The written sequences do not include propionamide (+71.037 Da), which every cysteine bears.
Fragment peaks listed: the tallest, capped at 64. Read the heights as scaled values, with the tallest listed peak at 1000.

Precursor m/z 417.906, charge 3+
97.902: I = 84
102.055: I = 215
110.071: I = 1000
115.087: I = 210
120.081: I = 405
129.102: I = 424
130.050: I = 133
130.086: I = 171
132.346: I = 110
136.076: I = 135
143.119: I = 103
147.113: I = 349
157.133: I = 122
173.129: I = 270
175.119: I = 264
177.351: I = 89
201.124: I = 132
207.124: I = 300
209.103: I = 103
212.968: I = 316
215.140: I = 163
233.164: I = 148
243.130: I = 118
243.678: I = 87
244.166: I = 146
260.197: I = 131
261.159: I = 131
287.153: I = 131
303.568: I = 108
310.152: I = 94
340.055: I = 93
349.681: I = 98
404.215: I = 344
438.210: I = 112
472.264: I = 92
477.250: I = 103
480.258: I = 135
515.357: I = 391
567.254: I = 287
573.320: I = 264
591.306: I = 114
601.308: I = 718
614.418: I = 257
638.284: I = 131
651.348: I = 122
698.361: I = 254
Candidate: HATQEAVAALLK (near certain, 99%)
Modified residues: none
Monoisotopic mass: 1250.6983 Da
Matched intensity: 38%
Bonds covered: 8 of 11
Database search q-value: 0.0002
What each peak is:
97.902: I = 84 <none>
102.055: I = 215 <Imm-E>
110.071: I = 1000 <Imm-H>
115.087: I = 210 <none>
120.081: I = 405 <none>
129.102: I = 424 <y1-H2O>
130.050: I = 133 <none>
130.086: I = 171 <y1-NH3>
132.346: I = 110 <none>
136.076: I = 135 <none>
143.119: I = 103 <none>
147.113: I = 349 <y1>
157.133: I = 122 <none>
173.129: I = 270 <none>
175.119: I = 264 <none>
177.351: I = 89 <none>
201.124: I = 132 <none>
207.124: I = 300 <none>
209.103: I = 103 <b2>
212.968: I = 316 <none>
215.140: I = 163 <none>
233.164: I = 148 <none>
243.130: I = 118 <none>
243.678: I = 87 <none>
244.166: I = 146 <none>
260.197: I = 131 <y2>
261.159: I = 131 <none>
287.153: I = 131 <none>
303.568: I = 108 <none>
310.152: I = 94 <b3>
340.055: I = 93 <none>
349.681: I = 98 <none>
404.215: I = 344 <none>
438.210: I = 112 <b4>
472.264: I = 92 <none>
477.250: I = 103 <none>
480.258: I = 135 <none>
515.357: I = 391 <y5>
567.254: I = 287 <b5>
573.320: I = 264 <none>
591.306: I = 114 <none>
601.308: I = 718 <none>
614.418: I = 257 <y6>
638.284: I = 131 <b6>
651.348: I = 122 <none>
698.361: I = 254 <none>

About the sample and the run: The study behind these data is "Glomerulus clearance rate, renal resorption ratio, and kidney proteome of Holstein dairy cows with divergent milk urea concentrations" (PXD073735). Derived from Bos taurus. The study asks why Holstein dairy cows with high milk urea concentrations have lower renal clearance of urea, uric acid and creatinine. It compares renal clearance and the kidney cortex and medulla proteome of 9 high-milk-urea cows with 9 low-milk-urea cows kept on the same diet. The peptides come from proteins digested with trypsin. Data acquired on Q Exactive HF.